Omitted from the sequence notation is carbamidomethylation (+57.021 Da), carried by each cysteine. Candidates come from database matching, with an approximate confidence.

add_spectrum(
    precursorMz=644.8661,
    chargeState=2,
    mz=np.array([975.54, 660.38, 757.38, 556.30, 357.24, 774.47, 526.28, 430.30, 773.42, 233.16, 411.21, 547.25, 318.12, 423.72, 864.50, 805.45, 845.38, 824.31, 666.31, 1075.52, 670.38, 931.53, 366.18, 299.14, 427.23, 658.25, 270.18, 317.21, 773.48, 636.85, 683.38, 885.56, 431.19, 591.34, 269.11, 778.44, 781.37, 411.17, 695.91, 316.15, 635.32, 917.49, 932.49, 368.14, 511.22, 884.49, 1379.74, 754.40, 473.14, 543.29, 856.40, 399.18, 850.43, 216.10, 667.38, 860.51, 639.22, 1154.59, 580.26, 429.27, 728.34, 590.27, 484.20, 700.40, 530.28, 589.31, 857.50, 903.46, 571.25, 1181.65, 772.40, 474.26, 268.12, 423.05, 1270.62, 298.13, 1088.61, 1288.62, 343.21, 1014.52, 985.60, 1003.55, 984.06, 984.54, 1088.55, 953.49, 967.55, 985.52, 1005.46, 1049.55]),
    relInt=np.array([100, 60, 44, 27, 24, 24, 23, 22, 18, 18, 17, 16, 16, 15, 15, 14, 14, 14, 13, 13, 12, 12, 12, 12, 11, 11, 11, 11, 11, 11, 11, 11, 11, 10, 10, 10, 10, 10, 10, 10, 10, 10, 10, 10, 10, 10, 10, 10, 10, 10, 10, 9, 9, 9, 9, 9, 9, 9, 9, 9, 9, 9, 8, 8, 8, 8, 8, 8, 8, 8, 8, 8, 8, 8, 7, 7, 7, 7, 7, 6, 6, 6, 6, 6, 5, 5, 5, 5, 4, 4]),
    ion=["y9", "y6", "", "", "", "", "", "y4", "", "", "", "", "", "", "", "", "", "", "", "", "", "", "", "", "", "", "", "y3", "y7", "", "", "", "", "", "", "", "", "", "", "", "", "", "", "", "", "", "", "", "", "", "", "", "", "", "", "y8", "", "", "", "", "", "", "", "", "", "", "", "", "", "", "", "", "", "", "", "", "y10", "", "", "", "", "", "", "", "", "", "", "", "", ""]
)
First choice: SLLDSITEIVAK
How sure: 99%
Could also be: none in contention
Precursor mass error: -8.5 ppm; Bond coverage: 7 of 11; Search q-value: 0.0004; Source protein: EF-hand calcium binding domain 3 (Efcab3, A0A1D5RLM8); Protein's organism: Mus musculus; Precursor neutral mass: 1287.718 Da; Residues whose order the peaks leave open: S1-L2, T7-E8, V10-K12

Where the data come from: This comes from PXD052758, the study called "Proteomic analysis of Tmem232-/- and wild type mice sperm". Species: Mus musculus. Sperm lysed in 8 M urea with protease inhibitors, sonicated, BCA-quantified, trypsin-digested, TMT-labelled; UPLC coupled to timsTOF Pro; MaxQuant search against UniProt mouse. Sample details: material: sperm from caudal epididymis; time: 8 weeks old; multiplexed genotypes: Tmem232 knockout and wild type. Protease: trypsin. Acquisition was done on timsTOF Pro. These are deconvoluted peaks, so an ion of higher charge, the precursor included, can appear at its 1+ m/z.